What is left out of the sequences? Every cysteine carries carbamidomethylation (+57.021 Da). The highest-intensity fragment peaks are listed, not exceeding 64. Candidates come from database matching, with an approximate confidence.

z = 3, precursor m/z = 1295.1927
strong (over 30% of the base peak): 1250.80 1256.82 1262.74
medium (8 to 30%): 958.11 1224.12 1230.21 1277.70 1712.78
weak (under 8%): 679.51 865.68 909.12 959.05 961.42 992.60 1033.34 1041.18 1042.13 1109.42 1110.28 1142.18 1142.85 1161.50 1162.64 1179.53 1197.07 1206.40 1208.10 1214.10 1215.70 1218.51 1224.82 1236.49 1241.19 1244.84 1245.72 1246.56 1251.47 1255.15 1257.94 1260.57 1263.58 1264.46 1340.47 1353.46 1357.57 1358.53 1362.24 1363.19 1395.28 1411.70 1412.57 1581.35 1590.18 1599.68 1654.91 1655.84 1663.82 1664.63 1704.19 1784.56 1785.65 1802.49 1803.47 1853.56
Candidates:
1) ETTQPETCDGHGCETVS[+79.9663]PSNSATPVSLGVQS[+79.9663]PEHK, probability 0.75
2) ETTQPETCDGHGCETVS[+79.9663]PSNSATPVS[+79.9663]LGVQSPEHK, probability 0.05
The peaks do not settle the modification site.
Measured neutral mass: 3882.556 Da
Assignments for the first candidate:
1256.82	b11
1262.74	precursor-H3PO4^3
1712.78	y31^2 or y16-H2O
958.11	y18^2
1411.70	y26^2
1357.57	y12
961.42	y8
1358.53	y12 iso1
1257.94	b11 iso1
1785.65	b16-NH3
992.60	y19-H3PO4^2
1362.24	b25^2
1663.82	y31-H3PO4^2
1161.50	y10
1260.57	y11
679.51	y12^2

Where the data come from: The biological source of the sample is Mus musculus. Experimental condition: material: hippocampus; time: 9 months of age; extract: TiO2-enriched phosphopeptides. Protease for the digest: trypsin. Spectra from LTQ Orbitrap Elite, fragmentation method CID. Low-resolution MS/MS; allow 0.5 m/z on fragment masses.